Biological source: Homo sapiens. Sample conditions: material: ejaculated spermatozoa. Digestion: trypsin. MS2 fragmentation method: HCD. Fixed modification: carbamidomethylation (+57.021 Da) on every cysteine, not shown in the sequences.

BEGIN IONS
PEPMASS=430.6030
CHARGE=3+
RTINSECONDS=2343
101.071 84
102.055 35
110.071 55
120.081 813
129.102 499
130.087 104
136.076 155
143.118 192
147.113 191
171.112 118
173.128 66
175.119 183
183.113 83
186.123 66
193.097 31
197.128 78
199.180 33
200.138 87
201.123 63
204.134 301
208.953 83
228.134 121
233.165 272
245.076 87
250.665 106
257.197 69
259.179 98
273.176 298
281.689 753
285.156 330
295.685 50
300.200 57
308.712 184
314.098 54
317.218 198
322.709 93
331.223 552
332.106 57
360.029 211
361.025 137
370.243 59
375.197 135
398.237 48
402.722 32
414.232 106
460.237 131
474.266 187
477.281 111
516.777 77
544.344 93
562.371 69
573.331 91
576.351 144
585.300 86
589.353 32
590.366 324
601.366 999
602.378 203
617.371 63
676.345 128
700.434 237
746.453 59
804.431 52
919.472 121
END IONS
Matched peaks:
147.113,y1
204.134,y2
317.218,y3
544.344,y5
601.366,y6
700.434,y7
257.197,b2
129.102,b2^2
477.281,b4
590.366,b5
295.685,b5^2
746.453,b7
130.087,y1-NH3
186.123,y2-H2O
414.232,y4-NH3
562.371,a5
285.156,internal GIN
398.237,internal GINL
136.076,immonium Y
What it could be:
1. KKGYIVGINLGK | 99%
Modifications: none | Formula: C60H104N16O15 | Precursor error: +0.4 ppm | Matched intensity: 38% | Bond coverage: 8 of 11 | Species: Homo sapiens | Order not shown by the fragments: G3-Y4, I8-N9